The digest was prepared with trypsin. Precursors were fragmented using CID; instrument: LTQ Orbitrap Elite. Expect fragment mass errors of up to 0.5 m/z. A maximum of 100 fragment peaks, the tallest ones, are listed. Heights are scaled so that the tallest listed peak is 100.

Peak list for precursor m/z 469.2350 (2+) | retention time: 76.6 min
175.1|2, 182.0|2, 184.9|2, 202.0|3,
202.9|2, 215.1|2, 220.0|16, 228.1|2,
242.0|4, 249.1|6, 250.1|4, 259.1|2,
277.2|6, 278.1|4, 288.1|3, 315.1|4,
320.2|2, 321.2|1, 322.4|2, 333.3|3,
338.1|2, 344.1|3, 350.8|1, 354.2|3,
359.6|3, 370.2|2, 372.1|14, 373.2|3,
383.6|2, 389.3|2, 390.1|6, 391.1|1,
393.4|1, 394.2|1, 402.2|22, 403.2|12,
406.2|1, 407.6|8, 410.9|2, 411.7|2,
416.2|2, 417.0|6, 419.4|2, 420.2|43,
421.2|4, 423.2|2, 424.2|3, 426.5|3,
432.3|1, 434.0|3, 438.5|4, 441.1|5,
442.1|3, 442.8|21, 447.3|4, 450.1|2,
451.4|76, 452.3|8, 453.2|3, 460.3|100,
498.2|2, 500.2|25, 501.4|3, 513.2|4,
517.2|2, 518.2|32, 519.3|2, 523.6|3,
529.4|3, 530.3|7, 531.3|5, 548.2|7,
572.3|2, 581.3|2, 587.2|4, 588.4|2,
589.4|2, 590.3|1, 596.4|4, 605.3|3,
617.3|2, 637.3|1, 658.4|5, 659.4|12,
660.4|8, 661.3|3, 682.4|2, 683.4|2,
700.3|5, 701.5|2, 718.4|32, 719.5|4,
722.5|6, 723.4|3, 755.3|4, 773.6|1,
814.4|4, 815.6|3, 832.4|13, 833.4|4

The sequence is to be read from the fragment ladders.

The precursor ion at m/z 469.2350 carries charge 2+, so its neutral mass is 936.455 Da.

y-ion ladder, read starting at the C-terminus, from H2O plus a proton (19.018):
y2 220.0: +201.0 = a mass that would fit N + S
y4 420.2: +200.2 = a mass that would fit A + E, or L/I + S, or T + V
y5 548.2: +128.0 = K/Q
Whole peptide (MH+) minus the last y ion: 389.3 = a stretch that the mass alone does not identify

b ions: N-terminus first, starting mass one proton (1.007):
b 390.1: +389.1 = a stretch that the mass alone does not identify
b 518.2: +128.1 = K/Q
b 605.3: +87.1 = S
b 718.4: +113.1 = L/I
b 832.4: +114.0 = N
Subtracting water and the last b ion from MH+: 87.1 = S

Partial sequence: <389.1>(K/Q)SLNS. L = Leu or Ile.

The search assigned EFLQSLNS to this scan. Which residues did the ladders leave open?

EFL weighs 389.195, for the gap of 389.1.
Total: 936.455 Da calculated, 936.455 Da from the precursor.

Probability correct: 0.99
Peak annotations:
y2-18 202.0
y2 220.0
a2 249.1
b3-18 372.1
b3-18 M+1 373.2
b3 390.1
b3 M+1 391.1
y4-18 402.2
y4 420.2
y4 M+1 421.2
parent-18^2+ 460.3
b4-18 500.2
b4-18 M+1 501.4
b4 518.2
b4 M+1 519.3
y5-18 530.3
y5 548.2
b5-18 587.2
b5-18 M+1 588.4
b5 605.3
b6-18 700.3
b6-18 M+1 701.5
b6 718.4
b6 M+1 719.5
b7-18 814.4
b7 832.4
b7 M+1 833.4